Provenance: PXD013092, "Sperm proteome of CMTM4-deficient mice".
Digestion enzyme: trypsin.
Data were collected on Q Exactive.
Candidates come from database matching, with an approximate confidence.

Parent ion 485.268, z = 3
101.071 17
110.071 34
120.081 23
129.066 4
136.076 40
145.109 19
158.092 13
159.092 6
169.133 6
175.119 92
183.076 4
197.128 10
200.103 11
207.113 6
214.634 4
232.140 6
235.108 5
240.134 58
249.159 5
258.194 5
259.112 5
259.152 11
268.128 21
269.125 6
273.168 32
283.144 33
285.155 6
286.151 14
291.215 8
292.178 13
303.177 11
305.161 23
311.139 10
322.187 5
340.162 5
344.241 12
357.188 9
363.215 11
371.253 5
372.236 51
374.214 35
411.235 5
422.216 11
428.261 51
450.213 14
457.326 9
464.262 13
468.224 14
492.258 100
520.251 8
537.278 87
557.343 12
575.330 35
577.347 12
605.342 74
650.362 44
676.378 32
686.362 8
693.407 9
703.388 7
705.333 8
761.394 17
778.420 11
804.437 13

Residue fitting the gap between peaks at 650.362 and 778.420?
A gap of 128.058 fits glutamine (Q), residue mass 128.059.

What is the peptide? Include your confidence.
[iTRAQ4plex]-FAELAQIYAQR (99%)

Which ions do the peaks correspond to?
101.071,imm. Q
120.081,imm. F
136.076,imm. Y
145.109,whole tag
158.092,y1-NH3
175.119,y1
200.103,internal AQ
207.113,internal YA-CO
235.108,internal YA
286.151,y2-NH3
292.178,b1
303.177,y2
357.188,y3-NH3
363.215,b2
374.214,y3
464.262,a3
492.258,b3
520.251,y4-NH3
537.278,y4
577.347,a4
605.342,b4
650.362,y5
676.378,b5
761.394,y6-NH3
778.420,y6
804.437,b6